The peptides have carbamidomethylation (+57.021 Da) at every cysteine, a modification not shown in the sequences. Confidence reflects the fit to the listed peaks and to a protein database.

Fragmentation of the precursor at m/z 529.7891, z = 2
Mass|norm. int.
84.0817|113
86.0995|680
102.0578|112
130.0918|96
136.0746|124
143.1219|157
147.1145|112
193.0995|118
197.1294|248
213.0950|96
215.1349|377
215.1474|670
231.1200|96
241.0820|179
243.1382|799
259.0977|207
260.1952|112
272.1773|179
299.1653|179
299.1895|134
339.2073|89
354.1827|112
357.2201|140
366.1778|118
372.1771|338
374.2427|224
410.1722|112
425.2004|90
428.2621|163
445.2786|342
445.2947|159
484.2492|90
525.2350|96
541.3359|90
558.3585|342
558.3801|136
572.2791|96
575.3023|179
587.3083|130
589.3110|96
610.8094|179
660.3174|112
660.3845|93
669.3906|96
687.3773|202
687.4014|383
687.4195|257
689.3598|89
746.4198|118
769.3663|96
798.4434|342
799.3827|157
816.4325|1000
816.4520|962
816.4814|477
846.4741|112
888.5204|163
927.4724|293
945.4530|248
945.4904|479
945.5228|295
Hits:
  LEEELANLK (0.99)
Elemental formula: C46H79N11O17
Error: -1.8 ppm
Explained intensity: 40%
Cleavages seen: 8 of 8
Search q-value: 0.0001
Protein: Golgin subfamily B member 1 (GOLGB1, Q14789)
Protein positions: 1012-1020
Taxon: Homo sapiens
Neutral mass: 1057.564 Da
Peak annotations:
- y1, 147.1145
- y2, 260.1952
- y3, 374.2427
- y4, 445.2786
- y5, 558.3585
- y6, 687.4014
- y7, 816.4520
- y8, 945.4904
- b2, 243.1382
- b3, 372.1771
- b7, 799.3827
- y3-NH3, 357.2201
- y5-NH3, 541.3359
- y6-H2O, 669.3906
- y7-H2O, 798.4434
- y8-H2O, 927.4724
- a2, 215.1349
- immonium K-NH3, 84.0817

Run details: Sample source (organism): Homo sapiens. Proteolytic enzyme: trypsin. Instrument | TripleTOF 5600.